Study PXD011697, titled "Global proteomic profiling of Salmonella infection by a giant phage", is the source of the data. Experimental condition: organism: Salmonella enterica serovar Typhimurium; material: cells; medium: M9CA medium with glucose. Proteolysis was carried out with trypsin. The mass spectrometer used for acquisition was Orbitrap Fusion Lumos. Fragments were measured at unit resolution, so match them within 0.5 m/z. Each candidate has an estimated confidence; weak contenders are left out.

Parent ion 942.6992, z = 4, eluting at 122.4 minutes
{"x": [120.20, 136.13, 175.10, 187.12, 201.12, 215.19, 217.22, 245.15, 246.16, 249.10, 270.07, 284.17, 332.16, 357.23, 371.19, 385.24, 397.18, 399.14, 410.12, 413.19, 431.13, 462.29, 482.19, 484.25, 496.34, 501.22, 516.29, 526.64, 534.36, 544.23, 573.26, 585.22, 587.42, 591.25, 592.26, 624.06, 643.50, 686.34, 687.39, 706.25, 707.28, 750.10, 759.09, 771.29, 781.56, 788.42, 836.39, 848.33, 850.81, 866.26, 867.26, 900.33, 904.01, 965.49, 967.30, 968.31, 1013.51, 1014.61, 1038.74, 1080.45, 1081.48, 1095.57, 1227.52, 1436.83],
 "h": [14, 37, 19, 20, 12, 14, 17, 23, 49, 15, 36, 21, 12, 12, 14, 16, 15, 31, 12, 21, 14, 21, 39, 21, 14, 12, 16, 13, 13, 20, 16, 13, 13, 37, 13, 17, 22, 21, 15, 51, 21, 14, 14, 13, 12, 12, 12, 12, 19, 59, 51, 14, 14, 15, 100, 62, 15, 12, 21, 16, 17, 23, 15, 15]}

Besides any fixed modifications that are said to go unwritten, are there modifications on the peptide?
The answer is yes: carbamidomethylation on C27.

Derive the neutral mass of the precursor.
3766.768 Da, which is the difference m/z − 1.00728 multiplied by 4.

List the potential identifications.
FPSVLVQELVDYIGQSHYLPGDETLTC[Carbamidomethyl]DESEAR, probability 0.99

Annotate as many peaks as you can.
136.13: immonium Y
175.10: y1
245.15: b2
246.16: y2
332.16: b3
357.23: y3-H2O
413.19: b4-H2O
431.13: b4
462.29: y4
484.25: y8^2+
516.29: a5
544.23: b5
573.26: y5-H2O
591.25: y5
592.26: y5 M+1
643.50: b6
706.25: y6
707.28: y6 M+1
771.29: b7
848.33: y7-H2O
866.26: y7
900.33: b8
967.30: y8
968.31: y8 M+1
1013.51: b9
1014.61: b9 M+1
1038.74: b18^2+
1080.45: y9
1227.52: b11

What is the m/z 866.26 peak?
Ion: y7. m/z: 866.26. Corresponds to the last 7 residues (CDESEAR), charge 1+.

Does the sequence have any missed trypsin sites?
No missed sites.

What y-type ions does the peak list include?
y1, y2, y4, y5, y6, y7, y8 and y9.

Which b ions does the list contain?
b2, b3, b4, b5, b6, b7, b8, b9, b11 and b18.